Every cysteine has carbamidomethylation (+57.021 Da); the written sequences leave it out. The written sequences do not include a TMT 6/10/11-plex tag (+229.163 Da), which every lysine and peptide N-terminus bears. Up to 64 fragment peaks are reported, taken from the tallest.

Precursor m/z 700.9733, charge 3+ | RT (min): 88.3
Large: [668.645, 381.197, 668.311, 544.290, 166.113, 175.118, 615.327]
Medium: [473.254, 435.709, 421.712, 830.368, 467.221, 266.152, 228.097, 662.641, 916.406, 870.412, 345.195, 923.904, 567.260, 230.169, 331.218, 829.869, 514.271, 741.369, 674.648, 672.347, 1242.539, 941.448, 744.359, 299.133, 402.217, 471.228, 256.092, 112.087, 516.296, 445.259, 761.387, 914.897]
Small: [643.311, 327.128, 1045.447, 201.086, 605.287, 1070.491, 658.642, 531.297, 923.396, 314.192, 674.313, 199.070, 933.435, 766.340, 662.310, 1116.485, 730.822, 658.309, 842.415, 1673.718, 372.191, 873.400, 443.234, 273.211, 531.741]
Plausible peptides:
#1 DGAAAGS[+79.9663]EAEGDTEAERR, probability 99%
Calculated mass: 2099.8960 Da; Precursor error: +1.0 ppm; Cleavages seen: 13 of 17; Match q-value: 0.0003; Source protein: Uncharacterized protein (CHLRE_03g166450v5, A0A2K3DWR8); Protein positions: 339-356; Protein's organism: Chlamydomonas reinhardtii; Neutral mass: 2099.898 Da; Residues the ladder does not order: S7-E8, G11-D12, T13-E14, A15-E16
What each peak is: 112.087 -> imm(R-NH3), 166.113 -> y2++, 175.118 -> y1+, 201.086 -> internal-EA, 230.169 -> cleaved tag, 266.152 -> y4++, 314.192 -> y2-NH3+, 331.218 -> y2+, 345.195 -> b1+, 372.191 -> y6-H2O++, 381.197 -> y6++, 402.217 -> b2+, 443.234 -> y3-NH3+, 445.259 -> a3+, 467.221 -> y8++, 473.254 -> b3+, 514.271 -> y4-NH3+, 516.296 -> a4+, 531.297 -> y4+, 531.741 -> y9++, 544.290 -> b4+, 567.260 -> y10++, 615.327 -> b5+, 643.311 -> y5-NH3+, 668.311 -> precursor-H3PO4+++, 672.347 -> b6+, 741.369 -> b7-H3PO4+, 744.359 -> y6-NH3+, 761.387 -> y6+, 829.869 -> y17-H3PO4++, 830.368 -> y17-H3PO4++ iso1, 870.412 -> b8-H3PO4+, 916.406 -> y8-NH3+, 933.435 -> y8+, 941.448 -> b9-H3PO4+, 1045.447 -> y9-NH3+, 1070.491 -> b10-H3PO4+, 1116.485 -> y10-NH3+, 1242.539 -> b12-H3PO4+

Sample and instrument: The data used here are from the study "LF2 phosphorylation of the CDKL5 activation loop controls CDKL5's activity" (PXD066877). Sample from Chlamydomonas reinhardtii. Experimental condition: method: TMT 6-plex, Q Exactive Plus. Proteins were proteolysed with trypsin. Fragmentation was done with HCD.